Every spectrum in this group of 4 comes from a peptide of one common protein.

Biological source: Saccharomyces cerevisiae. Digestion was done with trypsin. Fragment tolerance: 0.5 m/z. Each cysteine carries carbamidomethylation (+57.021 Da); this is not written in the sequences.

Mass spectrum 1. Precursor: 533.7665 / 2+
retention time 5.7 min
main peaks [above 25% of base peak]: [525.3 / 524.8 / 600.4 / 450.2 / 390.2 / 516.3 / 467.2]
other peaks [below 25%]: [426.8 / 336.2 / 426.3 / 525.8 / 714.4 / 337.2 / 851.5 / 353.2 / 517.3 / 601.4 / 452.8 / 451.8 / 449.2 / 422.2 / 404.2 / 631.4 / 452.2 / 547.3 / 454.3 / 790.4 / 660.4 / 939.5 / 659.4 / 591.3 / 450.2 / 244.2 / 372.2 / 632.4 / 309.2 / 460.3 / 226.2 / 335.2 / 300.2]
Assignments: y3 +ENK at 390.2, y5 +PI at 600.4, y6 +N at 714.4, y7 +H at 851.5, y7^2 at 426.3, b3 +QSH at 353.2, b4 +N at 467.2, y2-17 at 244.2, y3-18 at 372.2, b3-18 at 335.2, b3-17 at 336.2, b4-18 at 449.2, b4-17 at 450.2, b5-17 at 547.3, b6-18 at 659.4, b6-17 at 660.4, p-18^2 at 524.8, y5+i at 601.4
Top hit: QSHNPIENK
Conf.: 99%

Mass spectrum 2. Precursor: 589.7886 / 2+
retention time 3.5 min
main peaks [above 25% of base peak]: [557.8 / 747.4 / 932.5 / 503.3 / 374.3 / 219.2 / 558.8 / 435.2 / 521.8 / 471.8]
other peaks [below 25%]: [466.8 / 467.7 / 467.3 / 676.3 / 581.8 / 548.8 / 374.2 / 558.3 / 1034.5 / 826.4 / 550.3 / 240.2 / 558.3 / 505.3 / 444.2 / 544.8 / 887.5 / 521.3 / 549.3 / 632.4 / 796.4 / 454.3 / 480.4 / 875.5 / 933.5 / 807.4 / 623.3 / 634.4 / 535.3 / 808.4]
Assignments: y3 +QVK at 374.3, y4 +E at 503.3, y5 +E at 632.4, y6 +D at 747.4, y7 +K at 875.5, y8 +G at 932.5, y8^2 at 466.8, b6 at 676.3, a2 at 219.2
Top hit: M(+15.99)VGKDEEQVK
Conf.: 99%

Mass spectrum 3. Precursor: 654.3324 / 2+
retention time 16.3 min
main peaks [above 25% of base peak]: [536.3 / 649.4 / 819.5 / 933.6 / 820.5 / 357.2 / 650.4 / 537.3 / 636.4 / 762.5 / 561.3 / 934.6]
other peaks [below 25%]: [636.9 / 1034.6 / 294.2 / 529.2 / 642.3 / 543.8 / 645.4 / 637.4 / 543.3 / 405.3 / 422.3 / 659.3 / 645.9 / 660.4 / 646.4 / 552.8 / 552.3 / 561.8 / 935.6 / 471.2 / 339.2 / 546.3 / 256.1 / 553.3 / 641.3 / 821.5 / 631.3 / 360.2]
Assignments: y2 +FK at 294.2, y3 +Q at 422.3, y4 +N at 536.3, y5 +I at 649.4, y6 +L at 762.5, y7 +G at 819.5, y8 +N at 933.6, y9 +T at 1034.6, y10^2 +S at 561.3, b6 at 546.3, b7 +L at 659.3, y3-17 at 405.3, b3-18 at 256.1, b4-18 at 357.2, b5-18 at 471.2, b6-17 at 529.2, b7-18 at 641.3, b7-17 at 642.3, y5-18 or a7 at 631.3, p-18^2 at 645.4, y4+i at 537.3, y5+i at 650.4, y7+i at 820.5, y8+i at 934.6
Top hit: DASTNGLINQFK
Conf.: 99%

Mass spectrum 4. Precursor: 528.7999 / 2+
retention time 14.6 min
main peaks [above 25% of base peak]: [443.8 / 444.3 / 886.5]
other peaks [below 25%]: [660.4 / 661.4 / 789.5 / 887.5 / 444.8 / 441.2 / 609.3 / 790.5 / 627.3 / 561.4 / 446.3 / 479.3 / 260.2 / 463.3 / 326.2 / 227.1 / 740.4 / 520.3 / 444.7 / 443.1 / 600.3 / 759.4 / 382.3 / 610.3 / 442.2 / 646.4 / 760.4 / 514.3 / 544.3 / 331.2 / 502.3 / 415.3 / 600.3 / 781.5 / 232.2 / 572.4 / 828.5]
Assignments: y2 +LK at 260.2, y4 +SV at 446.3, y5 +D at 561.4, y6 +V at 660.4, y7 +E at 789.5, y8 +P at 886.5, y8^2 at 443.8, y7+i at 790.5, y8+i at 887.5
Top hit: VAPEVDSVLK
Conf.: 99%

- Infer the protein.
  Glucose-6-phosphate isomerase (PGI1, P12709).

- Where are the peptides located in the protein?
  VAPEVDSVLK (127-136), QSHNPIENK (420-428), MVGKDEEQVK (446-455), DASTNGLINQFK (540-551).

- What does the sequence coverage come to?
  Coverage by residue: 41 of 554 (7%).